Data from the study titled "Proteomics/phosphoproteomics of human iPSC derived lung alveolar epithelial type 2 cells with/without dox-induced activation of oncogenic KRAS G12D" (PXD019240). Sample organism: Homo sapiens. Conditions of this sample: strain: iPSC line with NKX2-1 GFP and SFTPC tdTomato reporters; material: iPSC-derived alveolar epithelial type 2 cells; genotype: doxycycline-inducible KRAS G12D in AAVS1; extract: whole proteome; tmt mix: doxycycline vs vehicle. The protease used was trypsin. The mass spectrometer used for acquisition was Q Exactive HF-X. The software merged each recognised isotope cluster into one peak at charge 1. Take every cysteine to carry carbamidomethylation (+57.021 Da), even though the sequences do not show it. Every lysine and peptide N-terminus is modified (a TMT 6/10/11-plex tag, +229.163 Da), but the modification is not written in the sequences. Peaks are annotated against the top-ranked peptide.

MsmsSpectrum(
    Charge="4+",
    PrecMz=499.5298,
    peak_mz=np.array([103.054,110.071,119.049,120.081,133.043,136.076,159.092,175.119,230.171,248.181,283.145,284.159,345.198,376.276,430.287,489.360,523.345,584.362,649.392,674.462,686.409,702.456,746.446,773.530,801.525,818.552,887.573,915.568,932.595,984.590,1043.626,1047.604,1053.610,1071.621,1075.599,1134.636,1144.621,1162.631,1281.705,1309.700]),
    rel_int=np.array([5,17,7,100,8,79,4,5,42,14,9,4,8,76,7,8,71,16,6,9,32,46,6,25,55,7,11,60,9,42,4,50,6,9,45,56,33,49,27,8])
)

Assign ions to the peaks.
376.276 y1 +K; 523.345 y2 +F; 686.409 y3 +Y; 345.198 b1 +D; 702.456 b2 +K; 801.525 b3 +V; 915.568 b4 +N; 1075.599 b5 +C; 1162.631 b6 +S; 1309.700 b7 +F; 1144.621 b6-H2O; 674.462 a2; 773.530 a3; 887.573 a4; 1047.604 a5; 1134.636 a6; 1281.705 a7; 120.081 immonium F; 133.043 immonium C(cam); 136.076 immonium Y; 230.171 intact tag

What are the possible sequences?
DKVNCSFYFK
Conf.: confident

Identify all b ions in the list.
b1, b2, b3, b4, b5, b6 and b7.